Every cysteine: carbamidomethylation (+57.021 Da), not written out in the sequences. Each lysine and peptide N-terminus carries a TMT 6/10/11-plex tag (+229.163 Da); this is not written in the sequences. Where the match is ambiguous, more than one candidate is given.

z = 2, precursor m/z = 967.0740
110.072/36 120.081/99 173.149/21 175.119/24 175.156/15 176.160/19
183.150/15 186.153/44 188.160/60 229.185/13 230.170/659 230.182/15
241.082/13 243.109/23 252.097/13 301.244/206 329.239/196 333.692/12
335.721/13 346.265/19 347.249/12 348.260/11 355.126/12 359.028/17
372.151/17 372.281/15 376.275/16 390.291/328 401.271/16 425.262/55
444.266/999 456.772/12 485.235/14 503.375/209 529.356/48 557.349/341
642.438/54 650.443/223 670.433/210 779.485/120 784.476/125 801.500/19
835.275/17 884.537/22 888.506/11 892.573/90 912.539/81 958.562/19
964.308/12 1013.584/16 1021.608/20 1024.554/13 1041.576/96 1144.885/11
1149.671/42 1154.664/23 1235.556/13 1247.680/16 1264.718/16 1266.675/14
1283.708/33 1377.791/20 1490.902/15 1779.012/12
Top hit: no reliable match
Precursor neutral mass: 1932.133 Da

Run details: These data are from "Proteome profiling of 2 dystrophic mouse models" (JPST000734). The origin of the sample is Mus musculus. Experimental condition: strain: C57BL/6 background; material: tibialis anterior muscle; health: mixed: healthy and Duchenne muscular dystrophy models; multiplexed genotypes: wild type, mdx, mdx52 (3 mice each); fraction: IEF fraction 63. The protein sample was treated with trypsin for digestion. Note that the data were acquired on Q Exactive with HCD fragmentation.